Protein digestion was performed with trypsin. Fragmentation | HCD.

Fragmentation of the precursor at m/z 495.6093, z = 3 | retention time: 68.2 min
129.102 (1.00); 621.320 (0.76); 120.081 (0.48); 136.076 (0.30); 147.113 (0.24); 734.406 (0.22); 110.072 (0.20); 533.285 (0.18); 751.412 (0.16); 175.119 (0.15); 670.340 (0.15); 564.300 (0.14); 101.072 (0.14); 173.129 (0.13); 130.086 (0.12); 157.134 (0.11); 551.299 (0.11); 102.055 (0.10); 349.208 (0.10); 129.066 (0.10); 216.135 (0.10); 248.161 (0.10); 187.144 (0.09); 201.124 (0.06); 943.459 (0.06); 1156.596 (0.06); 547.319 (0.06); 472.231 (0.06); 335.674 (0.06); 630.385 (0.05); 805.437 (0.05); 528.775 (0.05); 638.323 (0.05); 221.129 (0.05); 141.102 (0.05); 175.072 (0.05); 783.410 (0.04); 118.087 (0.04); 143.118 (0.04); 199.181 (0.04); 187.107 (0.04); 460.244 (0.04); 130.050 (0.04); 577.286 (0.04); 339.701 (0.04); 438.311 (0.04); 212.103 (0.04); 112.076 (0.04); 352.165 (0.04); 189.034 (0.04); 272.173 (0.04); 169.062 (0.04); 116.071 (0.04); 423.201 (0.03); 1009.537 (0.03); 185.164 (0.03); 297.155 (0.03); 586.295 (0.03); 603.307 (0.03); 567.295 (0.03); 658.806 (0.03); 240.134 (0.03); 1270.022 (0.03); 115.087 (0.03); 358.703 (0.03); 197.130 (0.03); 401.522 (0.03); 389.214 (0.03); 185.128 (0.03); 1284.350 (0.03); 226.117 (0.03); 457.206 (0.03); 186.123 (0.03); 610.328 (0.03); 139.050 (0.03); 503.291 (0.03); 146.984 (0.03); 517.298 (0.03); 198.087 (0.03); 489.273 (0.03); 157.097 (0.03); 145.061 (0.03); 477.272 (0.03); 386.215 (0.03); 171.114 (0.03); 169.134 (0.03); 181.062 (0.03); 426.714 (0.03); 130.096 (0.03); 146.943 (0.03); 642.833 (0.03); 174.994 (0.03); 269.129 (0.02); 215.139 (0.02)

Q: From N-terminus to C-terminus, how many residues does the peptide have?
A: 14 residues.

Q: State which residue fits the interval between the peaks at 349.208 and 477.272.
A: gap=128.064; residue=glutamine (Q); residue mass=128.059

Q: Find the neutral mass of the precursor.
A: 1483.806 Da; that is (m/z − 1.00728) times 3.

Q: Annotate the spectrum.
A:
mz,ion
147.113,y1 +K
248.161,y2 +T
349.208,y3 +T
477.272,y4 +Q
564.300,y5 +S
621.320,y6 +G
734.406,y7 +I
805.437,y8 +A
1009.537,y10 +GF
1156.596,y11 +F
201.124,b2 +IS
751.412,b7
129.102,y1-H2O
130.086,y1-NH3
116.071,y2-NH3++
460.244,y4-NH3
603.307,y6-H2O
358.703,y7-H2O++
610.328,b12-H2O++
173.129,a2
352.165,internal FGF
423.201,internal FGFA
101.072,imm. Q
120.081,imm. F

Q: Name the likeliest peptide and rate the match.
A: ISKFGFAIGSQTTK [confident]

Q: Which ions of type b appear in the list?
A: b2 and b7.